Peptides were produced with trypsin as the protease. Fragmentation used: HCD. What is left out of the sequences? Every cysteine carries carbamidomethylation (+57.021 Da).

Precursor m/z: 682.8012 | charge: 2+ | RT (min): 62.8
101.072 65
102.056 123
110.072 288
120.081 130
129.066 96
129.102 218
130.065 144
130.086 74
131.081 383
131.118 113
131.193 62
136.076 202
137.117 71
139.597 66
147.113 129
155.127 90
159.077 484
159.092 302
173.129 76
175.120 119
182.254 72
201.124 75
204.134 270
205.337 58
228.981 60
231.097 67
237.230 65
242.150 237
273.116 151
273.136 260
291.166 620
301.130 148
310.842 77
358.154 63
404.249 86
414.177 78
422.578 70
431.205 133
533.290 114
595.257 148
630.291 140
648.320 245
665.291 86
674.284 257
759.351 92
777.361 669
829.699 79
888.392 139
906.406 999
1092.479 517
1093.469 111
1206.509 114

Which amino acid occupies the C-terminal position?
K (lysine).

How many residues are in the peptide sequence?
12 amino acid residues.

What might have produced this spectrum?
SANWEEDELSGK
Est. probability: 99%

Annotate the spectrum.
| m/z | ion |
|---|---|
| 102.056 | E immonium |
| 129.102 | y_1-H2O |
| 130.086 | y_1-NH3 |
| 131.081 | a_2 |
| 147.113 | y_1 |
| 159.077 | b_2 |
| 159.092 | W immonium |
| 173.129 | internal-LS-CO |
| 201.124 | internal-LS |
| 204.134 | y_2 |
| 273.116 | b_3 |
| 273.136 | internal-NW-CO |
| 291.166 | y_3 |
| 301.130 | internal-NW |
| 404.249 | y_4 |
| 533.290 | y_5 |
| 595.257 | y_10-NH3^2+ |
| 630.291 | y_11-H2O^2+ |
| 648.320 | y_6 |
| 674.284 | parent-NH3^2+ |
| 759.351 | y_7-H2O |
| 777.361 | y_7 |
| 888.392 | y_8-H2O |
| 906.406 | y_8 |
| 1092.479 | y_9 |
| 1206.509 | y_10 |

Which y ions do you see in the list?
y1, y2, y3, y4, y5, y6, y7, y8, y9 and y10.

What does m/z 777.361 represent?
You are looking at y_7 at m/z 777.361, which corresponds to the last 7 residues (EDELSGK), charge 1+.

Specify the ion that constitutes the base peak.
The ion y_8 gives the peak at m/z 906.406; it corresponds to the last 8 residues (EEDELSGK), charge 1+.